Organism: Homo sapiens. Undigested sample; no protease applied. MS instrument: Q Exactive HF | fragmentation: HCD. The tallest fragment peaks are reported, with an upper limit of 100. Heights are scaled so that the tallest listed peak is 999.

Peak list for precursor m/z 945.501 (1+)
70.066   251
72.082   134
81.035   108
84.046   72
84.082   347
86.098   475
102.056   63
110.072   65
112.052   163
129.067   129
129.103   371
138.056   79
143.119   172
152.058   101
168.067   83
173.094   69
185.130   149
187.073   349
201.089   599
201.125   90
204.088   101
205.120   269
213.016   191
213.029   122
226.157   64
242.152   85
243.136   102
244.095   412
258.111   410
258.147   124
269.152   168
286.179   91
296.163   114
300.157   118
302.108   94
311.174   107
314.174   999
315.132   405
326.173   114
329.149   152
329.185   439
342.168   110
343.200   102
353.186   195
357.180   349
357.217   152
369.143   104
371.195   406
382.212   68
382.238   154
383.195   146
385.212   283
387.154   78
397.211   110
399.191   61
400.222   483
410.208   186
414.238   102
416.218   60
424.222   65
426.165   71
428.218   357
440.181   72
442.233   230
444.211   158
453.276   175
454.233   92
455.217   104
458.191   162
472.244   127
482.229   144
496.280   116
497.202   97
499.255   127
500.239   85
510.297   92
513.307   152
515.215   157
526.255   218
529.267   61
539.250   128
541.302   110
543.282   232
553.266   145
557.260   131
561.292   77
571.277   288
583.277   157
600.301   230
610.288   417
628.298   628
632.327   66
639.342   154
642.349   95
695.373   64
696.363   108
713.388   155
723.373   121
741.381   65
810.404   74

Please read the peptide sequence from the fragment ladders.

The precursor, m/z 945.501 with charge state 1+, has neutral mass 944.494 Da.

y-ion ladder, read starting at the C-terminus, from H2O plus a proton (19.018):
y2 205.120: +186.102 = a gap that may be S + V (this step gives no order)
y? 561.292: +356.172 = a gap of unknown composition
y? 632.327: +71.035 = A
Last y ion to MH+: 313.17 = a gap of unknown composition

With a proton (1.007) as the starting point, the b ladder from the N-terminus reads:
b2 201.089: +200.082 = a gap that may be A + E, or C + P (this step gives no order)
b3 314.174: +113.085 = L/I
b4 385.212: +71.038 = A
b5 442.233: +57.021 = G
b6 571.277: +129.044 = E
b7 628.298: +57.021 = G
b8 741.381: +113.083 = L/I
Step from the final b ion to the whole peptide (MH+ - H2O): 186.11 = a gap that may be S + V (this step gives no order)

Partial sequence: <200.082>LAGEGL<186.102>. Leu and Ile weigh the same, so both are written L.

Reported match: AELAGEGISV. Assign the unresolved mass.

AE weighs 200.080, for the gap of 200.082.
SV weighs 186.100, for the gap of 186.102.
Whole peptide: calculated 944.481 Da, measured 944.494.

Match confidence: 99%
Fragment ions: 205.120 y2, 561.292 y6, 632.327 y7, 201.089 b2, 314.174 b3, 385.212 b4, 442.233 b5, 571.277 b6, 628.298 b7, 741.381 b8, 357.217 y4-H2O, 543.282 y6-H2O, 424.222 b5-H2O, 553.266 b6-H2O, 610.288 b7-H2O, 723.373 b8-H2O, 810.404 b9-H2O, 173.094 a2, 286.179 a3, 414.238 a5, 600.301 a7, 713.388 a8, 242.152 internal LAG, 244.095 internal GEG, 258.111 internal AGE, 258.147 internal GIS, 300.157 internal EGI, 315.132 internal AGEG, 357.180 internal GEGI, 371.195 internal ELAG, 72.082 imm. V, 84.046 imm. E-H2O, 86.098 imm. L/I, 102.056 imm. E